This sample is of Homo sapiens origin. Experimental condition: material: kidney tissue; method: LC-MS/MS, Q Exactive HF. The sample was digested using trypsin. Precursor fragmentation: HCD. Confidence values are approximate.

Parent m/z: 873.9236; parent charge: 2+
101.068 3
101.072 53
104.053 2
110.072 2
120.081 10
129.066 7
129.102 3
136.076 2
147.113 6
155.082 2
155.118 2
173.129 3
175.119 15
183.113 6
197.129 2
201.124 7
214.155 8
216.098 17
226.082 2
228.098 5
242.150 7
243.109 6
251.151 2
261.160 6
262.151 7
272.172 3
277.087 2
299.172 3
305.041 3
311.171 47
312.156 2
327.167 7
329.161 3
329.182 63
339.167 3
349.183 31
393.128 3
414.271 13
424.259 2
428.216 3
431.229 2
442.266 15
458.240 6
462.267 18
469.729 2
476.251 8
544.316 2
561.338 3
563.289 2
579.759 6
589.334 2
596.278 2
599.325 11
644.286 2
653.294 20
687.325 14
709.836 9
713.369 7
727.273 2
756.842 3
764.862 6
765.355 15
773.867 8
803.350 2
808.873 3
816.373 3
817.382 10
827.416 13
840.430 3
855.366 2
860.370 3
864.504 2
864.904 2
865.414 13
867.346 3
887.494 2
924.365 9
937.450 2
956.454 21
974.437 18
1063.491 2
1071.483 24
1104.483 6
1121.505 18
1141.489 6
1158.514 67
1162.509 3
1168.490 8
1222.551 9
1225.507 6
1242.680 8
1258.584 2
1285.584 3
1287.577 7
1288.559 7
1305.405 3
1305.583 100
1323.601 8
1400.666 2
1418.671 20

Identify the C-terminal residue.
Arginine, written R.

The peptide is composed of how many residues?
The peptide is 15 residues long.

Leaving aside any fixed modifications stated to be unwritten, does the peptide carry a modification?
No, there is none to report.

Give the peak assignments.
imm Q (101.072); imm H (110.072); imm F (120.081); a2 (173.129); y1 (175.119); b2-H2O (183.113); b2 (201.124); int. QI-CO (214.155); int. SQ (216.098); int. QI (242.150); int. HL (251.151); int. IF (261.160); y2 (262.151); b3-H2O (311.171); b3-NH3 (312.156); b3 (329.182); y3 (349.183); a4 (414.271); b4-H2O (424.259); b4 (442.266); y4 (462.267); y8-H2O²⁺ (469.729); int. SQIF (476.251); a5 (561.338); y10²⁺ (579.759); b5 (589.334); y5 (599.325); y11-H2O²⁺ (644.286); y11²⁺ (653.294); y12²⁺ (709.836); y6 (713.369); y13-H2O²⁺ (764.862); y13-NH3²⁺ (765.355); y13²⁺ (773.867); y14-NH3²⁺ (808.873); y14²⁺ (817.382); y7 (827.416); parent-NH3²⁺ (865.414); y8 (956.454); y9 (1071.483); y10-NH3 (1141.489); y10 (1158.514); b11 (1285.584); y11-H2O (1287.577); y11-NH3 (1288.559); y11 (1305.583); y12-H2O (1400.666); y12 (1418.671)

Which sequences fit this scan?
LSQIFSDENNHLSSR
Match confidence: 0.99